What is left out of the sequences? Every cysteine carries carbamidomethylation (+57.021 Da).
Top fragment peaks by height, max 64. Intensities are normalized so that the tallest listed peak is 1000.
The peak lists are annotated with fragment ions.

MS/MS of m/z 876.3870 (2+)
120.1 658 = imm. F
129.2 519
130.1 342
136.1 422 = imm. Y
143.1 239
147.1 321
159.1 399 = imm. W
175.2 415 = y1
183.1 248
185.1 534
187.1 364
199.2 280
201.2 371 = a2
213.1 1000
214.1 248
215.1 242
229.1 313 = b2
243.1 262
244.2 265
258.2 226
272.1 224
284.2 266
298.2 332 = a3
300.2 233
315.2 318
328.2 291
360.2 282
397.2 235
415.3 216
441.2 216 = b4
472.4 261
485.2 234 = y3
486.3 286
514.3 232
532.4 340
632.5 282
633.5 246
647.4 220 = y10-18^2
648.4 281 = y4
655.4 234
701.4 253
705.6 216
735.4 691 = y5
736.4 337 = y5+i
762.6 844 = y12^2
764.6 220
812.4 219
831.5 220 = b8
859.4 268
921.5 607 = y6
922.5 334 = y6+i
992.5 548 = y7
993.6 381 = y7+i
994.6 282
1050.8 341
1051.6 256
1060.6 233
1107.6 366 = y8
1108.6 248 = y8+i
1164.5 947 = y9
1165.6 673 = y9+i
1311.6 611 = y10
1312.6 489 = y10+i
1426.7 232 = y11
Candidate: LDPDFGDAWSYFYR - firm, 99%
Chemical formula: C84H106N18O24
Precursor mass error: -1.9 ppm
Explained intensity: 50%
Cleavages seen: 11 of 13
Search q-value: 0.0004
Protein match: Pre-mRNA-processing factor 6 (A0A913XY39)
Protein's organism: Exaiptasia diaphana
Measured neutral mass: 1750.759 Da
Order not shown by the fragments: L1-D2, F12-Y13

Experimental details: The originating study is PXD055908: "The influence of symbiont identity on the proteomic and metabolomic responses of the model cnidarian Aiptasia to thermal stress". Sample source (organism): Exaiptasia diaphana. Host fraction separated from symbionts by centrifugation, freeze-dried; proteins from metabolite-extraction pellet by filter-aided prep (SDC, reduction, alkylation, trypsin), C18 desalting; nanoLC C18 gradient, Orbitrap Fusion Lumos DDA top-20 HCD, ion-trap MS2. Experimental condition: material: host tissue fraction (symbionts removed). Enzyme used for proteolysis: trypsin. Data were collected with HCD fragmentation on Orbitrap Fusion Lumos. Fragments were measured at unit resolution, so match them within 0.5 m/z.